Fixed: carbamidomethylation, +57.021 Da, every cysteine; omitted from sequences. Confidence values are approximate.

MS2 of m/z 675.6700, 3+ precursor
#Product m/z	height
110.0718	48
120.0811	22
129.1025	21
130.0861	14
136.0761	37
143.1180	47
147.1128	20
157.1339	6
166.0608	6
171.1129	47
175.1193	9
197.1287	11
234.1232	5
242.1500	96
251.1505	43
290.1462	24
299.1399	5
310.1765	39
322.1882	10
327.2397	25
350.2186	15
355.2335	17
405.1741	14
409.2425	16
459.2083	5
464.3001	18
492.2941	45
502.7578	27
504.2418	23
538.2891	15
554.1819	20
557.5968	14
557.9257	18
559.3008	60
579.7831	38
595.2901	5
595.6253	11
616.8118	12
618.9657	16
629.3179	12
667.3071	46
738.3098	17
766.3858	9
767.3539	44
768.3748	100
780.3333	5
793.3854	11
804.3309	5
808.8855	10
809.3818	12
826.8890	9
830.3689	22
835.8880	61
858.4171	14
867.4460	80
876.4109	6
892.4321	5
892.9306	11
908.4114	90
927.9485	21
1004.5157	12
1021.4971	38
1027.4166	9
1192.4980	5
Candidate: AVAIHGEDDLHVTEEVYK [99%]
Theoretical neutral mass: 2023.9851 Da | Mass error: +1.5 ppm | Explained intensity: 80% | Backbone bonds with an ion: 13 of 17 | Protein: Paladin (PALD1, Q9ULE6) | Neutral mass: 2023.988 Da
Fragment assignments: 768.3748: y_6 | 242.1500: b_3 | 908.4114: b_9 | 867.4460: y_7 | 835.8880: y_14²⁺ | 559.3008: y_9²⁺ | 110.0718: Imm-H | 171.1129: b_2 | 143.1180: a_2 | 492.2941: b_5 | 767.3539: y_13²⁺ | 251.1505: int IH | 310.1765: y_2 | 1021.4971: b_10 | 579.7831: b_11²⁺ | 136.0761: Imm-Y | 502.7578: y_8²⁺ | 327.2397: a_4 | 927.9485: y_16²⁺ | 129.1025: y_1-H2O | 147.1128: y_1 | 464.3001: a_5 | 355.2335: b_4 | 409.2425: y_3 | 618.9657: y_16³⁺ | 538.2891: y_4 | 350.2186: int LHV | 858.4171: b_16²⁺ | 130.0861: y_1-NH3 | 809.3818: b_15²⁺ 13C | 629.3179: b_12²⁺ | 1004.5157: y_8 | 616.8118: y_10²⁺ | 793.3854: b_8 | 892.9306: y_15²⁺ 13C | 808.8855: b_15²⁺ | 322.1882: int AIH | 826.8890: y_14-H2O²⁺ | 892.4321: y_15²⁺ | 459.2083: int VTEE | 595.2901: y_15³⁺

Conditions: Organism(s): Homo sapiens. Fragmentation by HCD.